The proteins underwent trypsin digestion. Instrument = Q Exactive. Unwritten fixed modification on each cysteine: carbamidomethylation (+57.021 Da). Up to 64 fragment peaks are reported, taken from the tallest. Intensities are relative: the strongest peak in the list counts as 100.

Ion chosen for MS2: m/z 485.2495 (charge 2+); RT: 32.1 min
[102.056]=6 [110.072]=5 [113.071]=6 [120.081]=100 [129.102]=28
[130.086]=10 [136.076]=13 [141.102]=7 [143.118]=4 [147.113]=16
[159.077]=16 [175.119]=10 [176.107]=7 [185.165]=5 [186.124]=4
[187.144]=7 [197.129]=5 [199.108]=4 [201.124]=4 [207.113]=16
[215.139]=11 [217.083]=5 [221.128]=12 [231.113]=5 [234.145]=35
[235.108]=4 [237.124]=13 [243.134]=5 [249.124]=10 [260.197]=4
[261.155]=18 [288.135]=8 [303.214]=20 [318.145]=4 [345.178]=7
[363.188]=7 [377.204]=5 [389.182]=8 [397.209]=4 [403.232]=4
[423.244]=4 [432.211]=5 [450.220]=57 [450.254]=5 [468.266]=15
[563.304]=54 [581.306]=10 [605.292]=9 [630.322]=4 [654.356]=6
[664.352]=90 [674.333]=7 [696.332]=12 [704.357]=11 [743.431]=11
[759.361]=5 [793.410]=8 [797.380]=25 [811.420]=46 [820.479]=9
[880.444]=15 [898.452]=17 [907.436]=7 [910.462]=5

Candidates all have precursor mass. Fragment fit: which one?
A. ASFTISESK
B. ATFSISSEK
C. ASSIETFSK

Pick A, ASFTISESK. b and y ions matched to peaks: 9 for A, 5 for B and 5 for C.

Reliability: very strong
Peaks accounted for:
102.056: Imm-E
120.081: Imm-F
129.102: y1-18
130.086: y1-17
147.113: y1
159.077: b2
187.144: int TI-28
197.129: int TI-18
201.124: int IS
207.113: int SF-28
215.139: int TI
217.083: int SE
221.128: int FT-28
231.113: int FT-18
234.145: y2
235.108: int SF
249.124: int FT
288.135: b3-18
345.178: y3-18
363.188: y3
389.182: b4-18
397.209: y7-18(2+)
432.211: y4-18
450.220: y4
563.304: y5
664.352: y6
793.410: y7-18
811.420: y7
880.444: y8-18
898.452: y8